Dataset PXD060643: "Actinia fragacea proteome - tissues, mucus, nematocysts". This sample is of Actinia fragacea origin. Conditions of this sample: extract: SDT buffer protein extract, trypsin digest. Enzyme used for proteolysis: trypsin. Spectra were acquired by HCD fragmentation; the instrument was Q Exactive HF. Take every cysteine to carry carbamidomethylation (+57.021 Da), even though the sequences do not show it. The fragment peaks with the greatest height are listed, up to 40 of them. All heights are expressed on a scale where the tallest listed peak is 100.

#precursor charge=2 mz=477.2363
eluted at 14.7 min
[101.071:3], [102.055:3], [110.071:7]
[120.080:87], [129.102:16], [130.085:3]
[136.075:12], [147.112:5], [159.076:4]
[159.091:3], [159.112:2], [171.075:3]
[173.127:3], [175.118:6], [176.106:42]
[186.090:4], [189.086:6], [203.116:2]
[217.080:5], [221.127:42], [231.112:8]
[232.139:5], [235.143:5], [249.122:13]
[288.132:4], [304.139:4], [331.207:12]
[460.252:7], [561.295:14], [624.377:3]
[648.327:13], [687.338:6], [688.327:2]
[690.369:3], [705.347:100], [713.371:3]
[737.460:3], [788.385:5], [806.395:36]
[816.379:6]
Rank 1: FTGSTEVGR
Estimated confidence: 99%
Next best: none in contention
PTMs: none
Calculated monoisotopic mass: 952.4614 Da
Protein: Retinal dehydrogenase 1-like (LOC116289168, A0A6P8HH62)
Precursor neutral mass: 952.458 Da
Termini: one end was not made by the enzyme
Order not fixed by the main ion series: none
Fragment matches: 705.347 (y7), 120.080 (F immonium), 221.127 (a2), 806.395 (y8), 561.295 (y5), 249.122 (b2), 648.327 (y6), 331.207 (y3), 231.112 (b2-H2O), 460.252 (y4), 175.118 (y1), 189.086 (internal ST), 687.338 (y7-H2O), 232.139 (y2), 788.385 (y8-H2O), 288.132 (b3-H2O), 159.076 (internal TG), 171.075 (internal ST-H2O), 102.055 (E immonium), 688.327 (y7-NH3)